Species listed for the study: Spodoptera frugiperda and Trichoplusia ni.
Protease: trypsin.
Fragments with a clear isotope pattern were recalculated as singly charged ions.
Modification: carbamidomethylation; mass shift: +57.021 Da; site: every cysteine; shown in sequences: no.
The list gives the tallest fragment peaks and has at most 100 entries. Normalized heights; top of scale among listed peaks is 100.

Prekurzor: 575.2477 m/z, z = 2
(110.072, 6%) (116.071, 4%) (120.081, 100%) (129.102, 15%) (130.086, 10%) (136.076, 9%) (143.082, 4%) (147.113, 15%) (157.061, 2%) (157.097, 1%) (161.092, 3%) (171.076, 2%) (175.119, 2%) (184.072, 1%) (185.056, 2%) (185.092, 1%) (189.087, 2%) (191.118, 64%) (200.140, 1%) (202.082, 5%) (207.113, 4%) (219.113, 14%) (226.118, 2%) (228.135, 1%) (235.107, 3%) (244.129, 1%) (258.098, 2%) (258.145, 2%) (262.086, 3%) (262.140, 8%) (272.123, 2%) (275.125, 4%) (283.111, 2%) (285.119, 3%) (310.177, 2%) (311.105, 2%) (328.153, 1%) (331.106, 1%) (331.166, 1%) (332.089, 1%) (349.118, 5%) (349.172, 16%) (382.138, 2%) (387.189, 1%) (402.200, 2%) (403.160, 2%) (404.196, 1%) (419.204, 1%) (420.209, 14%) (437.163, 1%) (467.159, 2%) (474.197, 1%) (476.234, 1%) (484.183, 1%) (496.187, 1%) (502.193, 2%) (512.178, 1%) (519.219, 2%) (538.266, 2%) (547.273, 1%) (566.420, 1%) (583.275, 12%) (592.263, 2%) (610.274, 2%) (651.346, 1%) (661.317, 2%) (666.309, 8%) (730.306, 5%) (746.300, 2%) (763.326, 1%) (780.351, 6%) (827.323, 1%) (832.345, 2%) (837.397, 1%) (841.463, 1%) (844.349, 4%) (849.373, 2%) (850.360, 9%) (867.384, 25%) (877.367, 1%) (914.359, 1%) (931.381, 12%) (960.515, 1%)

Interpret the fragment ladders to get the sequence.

In neutral form, the 2+ precursor at m/z 575.2477 has a mass of 1148.481 Da.

Reading from the C-terminal end, the y series starts at water plus a proton (19.018):
y1 147.113: +128.095 = K
y2 262.140: +115.027 = D
y3 349.172: +87.032 = S
y4 420.209: +71.037 = A
y5 583.275: +163.066 = Y
y6 730.306: +147.031 = M(+15.99)
y7 844.349: +114.043 = N
y8 931.381: +87.032 = S
Last y ion to MH+: 218.11 = a gap that may be A + F (this step gives no order)

From these steps alone: (218.11 Da)SNM(ox)YASDK.

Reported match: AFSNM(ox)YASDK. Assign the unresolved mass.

AF weighs 218.106, for the gap of 218.11.
Its calculated mass is 1148.481 Da, and the precursor gives 1148.481.

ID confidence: 0.99
Matched peaks: immonium F 120.081 | a2+ 191.118 | y8-CH4SO+ 867.384 | y3+ 349.172 | y1-H2O+ 129.102 | y1+ 147.113 | b2+ 219.113 | y4+ 420.209 | y5+ 583.275 | y8+ 931.381 | y1-NH3+ 130.086 | immonium Y 136.076 | y6-CH4SO+ 666.309 | y2+ 262.140 | y7-CH4SO+ 780.351 | internal SNM(ox) 349.118 | y6+ 730.306 | internal SN 202.082 | y7+ 844.349 | internal FS-CO 207.113 | internal FS 235.107 | internal NM(ox) 262.086 | y4-H2O+ 402.200 | internal M(ox)Y 311.105 | internal M(ox)Y-CO 283.111 | b4-NH3+ 403.160 | y8-NH3+ 914.359 | y2-H2O+ 244.129 | internal SN-H2O 184.072 | internal YASD 437.163 | internal SNM(ox)Y 512.178 | y7-NH3+ 827.323 | internal SNM(ox)-H2O 331.106 | internal FSNM(ox) 496.187